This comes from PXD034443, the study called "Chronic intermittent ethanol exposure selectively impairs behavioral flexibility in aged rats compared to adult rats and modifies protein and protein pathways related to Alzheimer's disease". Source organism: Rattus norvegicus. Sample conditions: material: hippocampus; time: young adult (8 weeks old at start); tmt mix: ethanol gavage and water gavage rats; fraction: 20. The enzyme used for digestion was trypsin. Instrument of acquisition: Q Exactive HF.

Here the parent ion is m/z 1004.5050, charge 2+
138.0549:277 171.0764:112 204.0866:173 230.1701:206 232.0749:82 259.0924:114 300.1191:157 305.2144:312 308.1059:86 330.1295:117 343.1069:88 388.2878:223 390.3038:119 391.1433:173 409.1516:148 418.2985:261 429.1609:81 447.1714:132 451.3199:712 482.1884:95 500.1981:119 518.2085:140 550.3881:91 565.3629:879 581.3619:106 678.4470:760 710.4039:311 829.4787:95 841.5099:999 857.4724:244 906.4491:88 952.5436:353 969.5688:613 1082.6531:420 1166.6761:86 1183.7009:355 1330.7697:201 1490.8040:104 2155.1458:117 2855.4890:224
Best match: STEEAC(cam)FTLQYLNK(tmtpro) - firm
Elemental formula: C82[13C]7H139N19[15N]2O29S
Precursor mass error: +0.5 ppm
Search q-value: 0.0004
Protein: Microtubule-associated protein 1B (Map1b, P15205)
Position in protein: 377-390
Peak annotations: 171.0764 is b2-H2O | 232.0749 is AC(cam) internal | 259.0924 is EE internal | 300.1191 is b3-H2O | 305.2144 is intact tag | 308.1059 is C(cam)F internal | 330.1295 is EEA internal | 391.1433 is C(cam)FT-H2O internal | 409.1516 is C(cam)FT internal | 429.1609 is b4-H2O | 447.1714 is b4 | 451.3199 is y1 | 500.1981 is b5-H2O | 518.2085 is b5 | 565.3629 is y2 | 678.4470 is y3 | 841.5099 is y4 | 952.5436 is y5-NH3 | 969.5688 is y5 | 1082.6531 is y6 | 1166.6761 is y7-NH3 | 1183.7009 is y7 | 1330.7697 is y8 | 1490.8040 is y9